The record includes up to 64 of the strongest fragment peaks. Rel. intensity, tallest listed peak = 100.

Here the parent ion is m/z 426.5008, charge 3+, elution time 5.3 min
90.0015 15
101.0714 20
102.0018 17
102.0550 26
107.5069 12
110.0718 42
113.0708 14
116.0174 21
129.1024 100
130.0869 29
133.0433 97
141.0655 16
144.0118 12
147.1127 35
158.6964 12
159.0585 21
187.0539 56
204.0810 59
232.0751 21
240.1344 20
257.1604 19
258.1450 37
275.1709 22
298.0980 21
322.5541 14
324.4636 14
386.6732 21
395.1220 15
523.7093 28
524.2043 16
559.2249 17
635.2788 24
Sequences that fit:
1) C(cam)ANC(cam)HC(cam)AEQK 0.99
Modifications: carbamidomethylation on C1, carbamidomethylation on C4 and carbamidomethylation on C6
Molecular formula: C47H76N18O18S3
Calculated mass: 1276.4747 Da
Explained intensity: 69%
Backbone bonds with an ion: 6 of 9
Stretches of unproven order: N3-C4, C6-E8
Peak identities:
90.0015 15 ?
101.0714 20 Q immonium
102.0018 17 ?
102.0550 26 E immonium
107.5069 12 ?
110.0718 42 H immonium
113.0708 14 ?
116.0174 21 ?
129.1024 100 y1-H2O
130.0869 29 y1-NH3
133.0433 97 a1
141.0655 16 ?
144.0118 12 ?
147.1127 35 y1
158.6964 12 ?
159.0585 21 ?
187.0539 56 ?
204.0810 59 a2
232.0751 21 b2
240.1344 20 ?
257.1604 19 y2-H2O
258.1450 37 y2-NH3
275.1709 22 y2
298.0980 21 int C(cam)H
322.5541 14 ?
324.4636 14 ?
386.6732 21 y6++
395.1220 15 ?
523.7093 28 y8++
524.2043 16 ?
559.2249 17 y9++
635.2788 24 y5

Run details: Proteolytic enzyme: trypsin. For these spectra the fragmentation method was HCD.